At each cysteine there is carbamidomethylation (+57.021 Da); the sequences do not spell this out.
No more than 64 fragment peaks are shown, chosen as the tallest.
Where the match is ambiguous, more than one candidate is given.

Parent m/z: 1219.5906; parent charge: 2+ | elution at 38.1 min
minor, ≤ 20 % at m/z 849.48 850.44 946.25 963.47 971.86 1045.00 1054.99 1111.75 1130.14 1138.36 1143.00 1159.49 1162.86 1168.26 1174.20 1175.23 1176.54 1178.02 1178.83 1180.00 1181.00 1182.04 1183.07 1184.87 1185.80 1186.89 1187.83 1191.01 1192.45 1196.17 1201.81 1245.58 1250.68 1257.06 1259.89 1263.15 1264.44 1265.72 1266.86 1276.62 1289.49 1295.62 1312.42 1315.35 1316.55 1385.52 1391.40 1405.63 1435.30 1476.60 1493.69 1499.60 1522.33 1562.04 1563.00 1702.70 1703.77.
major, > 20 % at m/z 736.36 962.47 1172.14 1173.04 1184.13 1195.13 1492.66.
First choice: LSQM(+15.99)QTQISETNVILSMDNNR
Chance of being right: 90%
PTMs: oxidation on M4
Elemental formula: C98H168N30O38S2
Calculated mass: 2437.1577 Da
Share of listed intensity explained: 22%
Protein match: Keratin, type II cytoskeletal 1 (KRT1, P04264)
Protein positions: 323-343
Protein's organism: Homo sapiens
Neutral mass: 2437.167 Da
Termini: one end was not made by the enzyme
Interpreted peaks: 736.36 [y6], 849.48 [y7], 850.44 [y7 M+1], 946.25 [b8], 962.47 [y8], 963.47 [y8 M+1], 1162.86 [y20^2], 1245.58 [b11-H2O], 1276.62 [y11], 1405.63 [y12], 1476.60 [b13], 1492.66 [y13], 1493.69 [y13 M+1], 1702.70 [b15], 1703.77 [b15 M+1]

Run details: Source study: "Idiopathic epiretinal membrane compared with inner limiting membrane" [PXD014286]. The sample material stems from Homo sapiens. Experimental condition: material: epiretinal membrane; clinical group: idiopathic epiretinal membrane. For digestion, trypsin was used. Fragmentation: CID; instrument: Orbitrap Fusion. Expect fragment mass errors of up to 0.5 m/z.